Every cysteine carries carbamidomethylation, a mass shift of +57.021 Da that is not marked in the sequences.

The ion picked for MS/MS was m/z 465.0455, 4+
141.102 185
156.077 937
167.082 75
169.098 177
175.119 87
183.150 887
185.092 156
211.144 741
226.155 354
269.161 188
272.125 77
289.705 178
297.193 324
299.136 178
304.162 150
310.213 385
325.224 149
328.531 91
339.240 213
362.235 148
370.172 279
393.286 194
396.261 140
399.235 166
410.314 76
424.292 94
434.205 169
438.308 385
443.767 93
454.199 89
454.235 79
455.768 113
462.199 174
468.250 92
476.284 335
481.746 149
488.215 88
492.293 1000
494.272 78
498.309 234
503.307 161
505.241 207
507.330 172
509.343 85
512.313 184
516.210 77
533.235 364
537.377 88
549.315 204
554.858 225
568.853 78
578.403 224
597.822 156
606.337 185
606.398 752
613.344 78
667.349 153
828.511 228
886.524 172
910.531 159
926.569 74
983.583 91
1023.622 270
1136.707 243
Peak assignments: 211.144 b2, 339.240 b3, 438.308 b4, 537.377 b5, 1023.622 b10, 512.313 b10^2, 1136.707 b11, 568.853 b11^2, 310.213 y3-H2O, 503.307 b10-H2O^2, 183.150 a2, 410.314 a4, 272.125 int. SPS, 297.193 int. PAK, 325.224 int. PKV, 424.292 int. PKVV, 507.330 int. PAKPL, 606.398 int. PAKPLV
Match: IPKVVKSPSSLPAKPLVP [strong]
Modifications: none
Formula: C88H153N21O22
Calculated monoisotopic mass: 1856.1499 Da
Cleavages seen: 6 of 17
Protein's organism: Mus musculus
Precursor neutral mass: 1856.153 Da

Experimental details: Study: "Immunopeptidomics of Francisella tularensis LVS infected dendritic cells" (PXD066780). Which protease was used? None; the peptides were measured undigested. Spectra were acquired on Q Exactive.